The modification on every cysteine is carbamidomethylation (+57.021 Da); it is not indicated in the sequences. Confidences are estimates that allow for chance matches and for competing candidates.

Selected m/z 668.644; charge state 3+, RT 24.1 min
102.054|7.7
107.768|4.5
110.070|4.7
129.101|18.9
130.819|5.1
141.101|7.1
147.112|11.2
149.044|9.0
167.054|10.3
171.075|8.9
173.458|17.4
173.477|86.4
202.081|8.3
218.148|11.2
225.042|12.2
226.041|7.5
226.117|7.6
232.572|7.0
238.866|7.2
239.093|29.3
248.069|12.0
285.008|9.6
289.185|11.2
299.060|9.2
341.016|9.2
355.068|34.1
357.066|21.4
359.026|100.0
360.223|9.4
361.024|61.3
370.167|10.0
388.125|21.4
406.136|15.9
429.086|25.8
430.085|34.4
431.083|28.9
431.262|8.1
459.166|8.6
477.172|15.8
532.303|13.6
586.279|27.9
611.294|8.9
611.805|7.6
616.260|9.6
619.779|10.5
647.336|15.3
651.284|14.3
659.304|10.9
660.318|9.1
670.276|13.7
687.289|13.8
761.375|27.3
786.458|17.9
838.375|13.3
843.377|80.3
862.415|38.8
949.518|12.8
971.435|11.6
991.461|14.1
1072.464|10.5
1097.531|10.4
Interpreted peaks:
| m/z | ion |
|---|---|
| 147.112 | y1 |
| 218.148 | y2 |
| 289.185 | y3 |
| 360.223 | y4 |
| 431.262 | y5 |
| 532.303 | y6 |
| 647.336 | y7 |
| 761.375 | y8 |
| 862.415 | y9 |
| 991.461 | y10 |
| 659.304 | y14^2+ |
| 616.260 | b5 |
| 687.289 | b6 |
| 129.101 | y1-H2O |
| 102.054 | a1 |
Rank 1: ENKEDAPAGTETNDTAAAAK (99%)
Bond coverage: 12 of 19 | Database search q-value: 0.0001

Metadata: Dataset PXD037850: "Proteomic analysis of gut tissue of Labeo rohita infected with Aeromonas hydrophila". Species of origin: Labeo rohita. The sample: material: intestine tissue; treatment: vehicle (PBS injection); time: 48 hours post infection. The protease used was trypsin. Spectra were acquired by HCD fragmentation; the instrument was Orbitrap Fusion.